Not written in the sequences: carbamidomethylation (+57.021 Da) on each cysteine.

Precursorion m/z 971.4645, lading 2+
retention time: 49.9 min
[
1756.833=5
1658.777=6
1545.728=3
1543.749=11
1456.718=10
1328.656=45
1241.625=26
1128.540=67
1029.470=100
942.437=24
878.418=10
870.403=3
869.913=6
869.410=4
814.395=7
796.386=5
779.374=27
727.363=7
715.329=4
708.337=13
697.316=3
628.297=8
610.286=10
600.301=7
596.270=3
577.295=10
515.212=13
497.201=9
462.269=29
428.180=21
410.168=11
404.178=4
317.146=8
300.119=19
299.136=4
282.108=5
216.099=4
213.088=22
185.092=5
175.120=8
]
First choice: VSPDSQSLVSYAMDSTVR
Estimated probability: 0.99
Modified residues: none; Theoretical neutral mass: 1940.9150 Da; Precursor error: -0.3 ppm; Explained intensity: 87%; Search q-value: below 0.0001; Observed mass: 1940.914 Da
Assignments: y1 +R at 175.120, y4 +STV at 462.269, y5 +D at 577.295, y6 +M at 708.337, y7 +A at 779.374, y8 +Y at 942.437, y9 +S at 1029.470, y10 +V at 1128.540, y11 +L at 1241.625, y12 +S at 1328.656, y13 +Q at 1456.718, y14 +S at 1543.749, y15 +D at 1658.777, y16(2+) +P at 878.418, b8 at 814.395, y16-18(2+) at 869.410, b6-18 at 596.270, b8-18 at 796.386, int(SP) at 185.092, int(PD) at 213.088, int(SQ) at 216.099, int(SPD-18) at 282.108, int(SPD) at 300.119, int(PDSQ) at 428.180, int(PDSQS) at 515.212, int(PDSQSL) at 628.297, y16-18(2+) M+1 at 869.913

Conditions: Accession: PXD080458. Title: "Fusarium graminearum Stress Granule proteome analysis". Taxon: Fusarium graminearum. The study characterises heat shock-induced stress granule-like structures in the wheat pathogen Fusarium graminearum, using purification followed by RNA-seq and proteomics. Proteins in the stress granule-enriched fraction were compared with whole-cell lysate under heat shock to find putative stress granule components, such as the mRNA export factor FgYra1. The sample: extract: stress granule-enriched fraction. Enzyme: trypsin. The measurements were made on Q Exactive.